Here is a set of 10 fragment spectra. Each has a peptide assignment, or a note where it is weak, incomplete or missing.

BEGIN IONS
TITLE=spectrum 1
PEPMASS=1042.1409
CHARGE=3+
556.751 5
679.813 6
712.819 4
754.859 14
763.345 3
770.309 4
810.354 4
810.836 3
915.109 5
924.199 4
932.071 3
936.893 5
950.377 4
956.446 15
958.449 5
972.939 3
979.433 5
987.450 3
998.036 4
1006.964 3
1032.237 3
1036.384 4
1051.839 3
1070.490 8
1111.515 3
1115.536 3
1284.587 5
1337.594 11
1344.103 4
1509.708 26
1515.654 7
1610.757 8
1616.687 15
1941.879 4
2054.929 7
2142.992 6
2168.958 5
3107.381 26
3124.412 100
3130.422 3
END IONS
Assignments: prec (3124.412) | b14 (1616.687) | y8 (956.446) | y14^2+ (754.859) | b12-H2O (1337.594) | y9 (1070.490) | b19 (2054.929) | b13 (1515.654) | b11 (1284.587) | b9^2+ (556.751) | b20 (2168.958) | y18 (1941.879) | b25^2+ (1344.103) | b6 (770.309) | y19^2+ (1006.964)
Suggested sequence: C(cam)AC(cam)HQLTIQATAC(cam)TPGGQVNPNSGYQYK
Confidence: strong
Other contenders: none
Formula: C130H202N40O44S3
Monoisotopic mass: 3123.3961 Da
Error: +1.5 ppm
Protein: Histone-lysine N-methyltransferase SETDB1 (Setdb1, O88974)
Species: Mus musculus

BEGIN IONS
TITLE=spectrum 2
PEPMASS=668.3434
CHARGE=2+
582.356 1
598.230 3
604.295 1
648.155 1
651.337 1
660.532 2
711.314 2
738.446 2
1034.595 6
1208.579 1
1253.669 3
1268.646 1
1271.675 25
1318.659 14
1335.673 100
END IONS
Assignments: prec (1335.673) | y5 (598.230) | b7 (738.446) | y6 (711.314) | y11^2+ (604.295)
Suggested sequence: KPNSVVISC(cam)GM(ox)K
Confidence: strong
Other contenders: none
Formula: C55H98N16O18S2
Monoisotopic mass: 1334.6686 Da
Error: +2.7 ppm
Protein: Developmentally-regulated GTP-binding protein 2 (Drg2, Q9QXB9)
Species: Mus musculus

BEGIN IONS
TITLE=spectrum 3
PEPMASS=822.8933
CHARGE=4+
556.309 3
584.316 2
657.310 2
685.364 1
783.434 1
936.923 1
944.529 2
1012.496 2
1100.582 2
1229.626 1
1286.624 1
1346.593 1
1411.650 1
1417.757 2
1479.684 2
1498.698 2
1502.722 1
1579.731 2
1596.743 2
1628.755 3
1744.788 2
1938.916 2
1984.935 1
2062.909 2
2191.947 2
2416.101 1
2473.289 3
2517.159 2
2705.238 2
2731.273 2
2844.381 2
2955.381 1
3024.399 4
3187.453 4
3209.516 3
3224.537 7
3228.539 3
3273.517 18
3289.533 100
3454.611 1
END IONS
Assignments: b12 (1498.698) | y22 (2705.238) | b13-H2O (1579.731) | b14 (1744.788) | b8 (1012.496) | b5 (584.316) | b15^2+ (936.923) | b11 (1411.650) | y24 (2955.381)
Suggested sequence: VYAHIYHQHFDSVM(ox)QLQEEAHLNTSFK
Confidence: strong
Other contenders: none
Formula: C148H214N40O44S
Monoisotopic mass: 3287.5458 Da
Error: -0.5 ppm
Protein: MOB kinase activator 1A (Mob1a, Q921Y0)
Species: Mus musculus

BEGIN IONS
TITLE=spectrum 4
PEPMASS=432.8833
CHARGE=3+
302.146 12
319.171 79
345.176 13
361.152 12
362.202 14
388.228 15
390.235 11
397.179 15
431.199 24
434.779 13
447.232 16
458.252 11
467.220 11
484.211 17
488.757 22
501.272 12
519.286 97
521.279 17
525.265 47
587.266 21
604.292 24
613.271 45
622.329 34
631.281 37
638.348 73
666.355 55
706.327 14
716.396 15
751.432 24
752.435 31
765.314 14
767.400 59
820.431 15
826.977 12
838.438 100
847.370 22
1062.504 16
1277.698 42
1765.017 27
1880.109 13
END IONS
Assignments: y8 (838.438) | y5 (519.286) | y3 (319.171) | y7 (767.400) | y6 (666.355) | b6-H2O (613.271) | b6 (631.281) | b8-H2O (847.370) | y8-H2O (820.431) | SHAT internal (397.179) | SLSG internal (345.176) | y3-NH3 (302.146) | y5-H2O (501.272)
Suggested sequence: FSSHATFSLSGR
Confidence: strong
Other contenders: none
Formula: C57H85N17O18
Monoisotopic mass: 1295.6258 Da
Error: +1.7 ppm
Protein: Smoothelin-like protein 2 (Smtnl2, Q8CI12)
Species: Mus musculus

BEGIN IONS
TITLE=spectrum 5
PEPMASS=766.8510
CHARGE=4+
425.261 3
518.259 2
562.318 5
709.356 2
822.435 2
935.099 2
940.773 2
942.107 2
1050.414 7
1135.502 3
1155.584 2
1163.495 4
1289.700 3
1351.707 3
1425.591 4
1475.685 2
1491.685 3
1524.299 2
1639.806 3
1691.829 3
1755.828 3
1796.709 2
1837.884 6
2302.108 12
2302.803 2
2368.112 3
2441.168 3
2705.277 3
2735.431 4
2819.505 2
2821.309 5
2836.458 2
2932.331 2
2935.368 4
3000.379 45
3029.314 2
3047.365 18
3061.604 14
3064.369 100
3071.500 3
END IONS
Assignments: prec (3064.369) | b9 (1050.414) | y14-CH4SO (1837.884) | y4 (562.318) | b10 (1163.495) | b12 (1425.591) | y18 (2368.112) | y12 (1639.806) | a10 (1135.502) | y10-CH4SO (1351.707) | y19-CH4SO (2441.168) | y21 (2705.277) | y3 (425.261) | b15 (1796.709) | y6 (822.435) | y5 (709.356) | y22^3+ (940.773) | y8 (1155.584) | y11^3+ (518.259) | y23-NH3 (2932.331)
Suggested sequence: DEDSLHHTDLFDSHM(ox)LWFLM(ox)HHLR
Confidence: very strong
Other contenders: none
Formula: C136H194N38O40S2
Monoisotopic mass: 3063.3756 Da
Error: -0.2 ppm
Protein: DDB1- and CUL4-associated factor 8 (Dcaf8, Q8N7N5)
Species: Mus musculus

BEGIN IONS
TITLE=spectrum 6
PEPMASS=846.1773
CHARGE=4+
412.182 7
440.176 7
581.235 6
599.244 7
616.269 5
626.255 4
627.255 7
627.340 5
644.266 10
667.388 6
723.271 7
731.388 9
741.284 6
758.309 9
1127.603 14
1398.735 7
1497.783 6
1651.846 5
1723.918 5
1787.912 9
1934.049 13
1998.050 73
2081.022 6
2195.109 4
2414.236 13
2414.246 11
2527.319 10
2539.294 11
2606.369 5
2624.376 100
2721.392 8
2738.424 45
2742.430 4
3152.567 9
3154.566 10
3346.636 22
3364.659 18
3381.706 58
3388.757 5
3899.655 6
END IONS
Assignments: y22 (2624.376) | y16 (1998.050) | y23 (2738.424) | y9 (1127.603) | y16-CH4SO (1934.049) | y20 (2414.246) | b5 (644.266) | y21 (2527.319) | b6 (758.309) | y14 (1787.912) | y6 (731.388) | y23-NH3 (2721.392) | b4-H2O (440.176) | b6-NH3 (741.284) | y6-CH4SO (667.388) | y14-CH4SO (1723.918) | y22-H2O (2606.369) | a5 (616.269) | b5-H2O (626.255)
Suggested sequence: EVDNWNPLTDTVPIHSWIHPWLPLM(ox)QAR
Confidence: strong
Other contenders: none
Formula: C156H229N41O42S
Monoisotopic mass: 3380.6765 Da
Error: +1.1 ppm
Protein: Tuftelin-interacting protein 11 (Tfip11, Q9ERA6)
Species: Mus musculus

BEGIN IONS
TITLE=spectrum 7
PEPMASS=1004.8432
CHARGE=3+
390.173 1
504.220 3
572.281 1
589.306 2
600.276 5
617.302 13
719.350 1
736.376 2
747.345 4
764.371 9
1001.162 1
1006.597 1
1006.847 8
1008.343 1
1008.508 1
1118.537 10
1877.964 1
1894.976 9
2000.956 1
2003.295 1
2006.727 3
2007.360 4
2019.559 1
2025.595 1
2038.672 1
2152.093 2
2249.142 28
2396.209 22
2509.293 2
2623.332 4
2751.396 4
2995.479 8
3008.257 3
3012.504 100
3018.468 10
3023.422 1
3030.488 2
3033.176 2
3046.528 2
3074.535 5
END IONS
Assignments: prec (3012.504) | y21 (2249.142) | y22 (2396.209) | b5 (617.302) | y10 (1118.537) | b17 (1894.976) | b6 (764.371) | b5-NH3 (600.276) | y24 (2623.332) | b6-NH3 (747.345) | y25 (2751.396) | b4 (504.220) | y23 (2509.293) | a5 (589.306) | a6 (736.376) | y20 (2152.093) | b3 (390.173) | b17-NH3 (1877.964)
Suggested sequence: NFQNIFPPSATLHLSNIPPSVTM(ox)DDLK
Confidence: strong
Other contenders: none
Formula: C135H210N34O42S
Monoisotopic mass: 3011.5063 Da
Error: +0.5 ppm
Protein: Polypyrimidine tract-binding protein 3 (Ptbp3, Q8BHD7)
Species: Mus musculus

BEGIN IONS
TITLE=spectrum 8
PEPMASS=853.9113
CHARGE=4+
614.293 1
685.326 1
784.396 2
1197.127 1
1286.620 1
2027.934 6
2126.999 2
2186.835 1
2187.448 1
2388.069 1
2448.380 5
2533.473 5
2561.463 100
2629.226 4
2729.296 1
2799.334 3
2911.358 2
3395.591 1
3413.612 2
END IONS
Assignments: y18 (2027.934) | y23 (2629.226) | y25 (2799.334) | b7 (784.396) | y19 (2126.999) | b6 (685.326) | b11 (1286.620) | b5 (614.293) | y21 (2388.069)
Suggested sequence: LGEWQAVLQNM(ox)VSSYLVHHGYC(cam)STATAFAR
Confidence: weak
Other contenders: none

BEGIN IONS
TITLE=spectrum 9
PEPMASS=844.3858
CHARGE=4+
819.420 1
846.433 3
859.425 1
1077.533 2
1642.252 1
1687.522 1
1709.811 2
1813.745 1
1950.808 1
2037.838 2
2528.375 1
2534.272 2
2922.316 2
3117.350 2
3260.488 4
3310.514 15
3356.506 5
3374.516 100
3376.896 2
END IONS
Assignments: prec (3374.516) | y17 (2037.838) | b10 (1077.533) | y15 (1813.745) | b8 (859.425) | y6 (819.420) | y16 (1950.808)
Suggested sequence: DGPGKYQLFAFISHM(ox)GTSTM(ox)C(cam)GHYVC(cam)HIK
Confidence: weak
Other contenders: none

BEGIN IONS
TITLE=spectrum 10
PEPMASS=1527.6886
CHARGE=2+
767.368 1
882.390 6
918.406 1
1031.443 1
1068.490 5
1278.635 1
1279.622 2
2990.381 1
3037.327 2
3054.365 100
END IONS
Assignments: prec (3054.365) | y6 (882.390) | y8 (1068.490) | y5 (767.368) | b10 (1031.443) | y10 (1278.635)
Suggested sequence: EAQAAM(ox)EGLNGQDLM(ox)GQPISVDWC(cam)FVR
Confidence: weak
Other contenders: none

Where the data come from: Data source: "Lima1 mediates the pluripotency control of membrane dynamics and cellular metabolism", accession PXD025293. Sampled organism(s): Mus musculus. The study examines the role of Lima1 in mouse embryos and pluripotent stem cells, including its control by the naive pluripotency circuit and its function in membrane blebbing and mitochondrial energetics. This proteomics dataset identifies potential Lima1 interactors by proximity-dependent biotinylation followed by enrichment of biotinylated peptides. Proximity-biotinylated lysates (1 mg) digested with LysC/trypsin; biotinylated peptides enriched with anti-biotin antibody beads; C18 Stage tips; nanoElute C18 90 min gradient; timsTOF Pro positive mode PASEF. The digest was prepared with trypsin. Acquired on timsTOF Pro. Note that fragments of known charge are reported as if singly charged.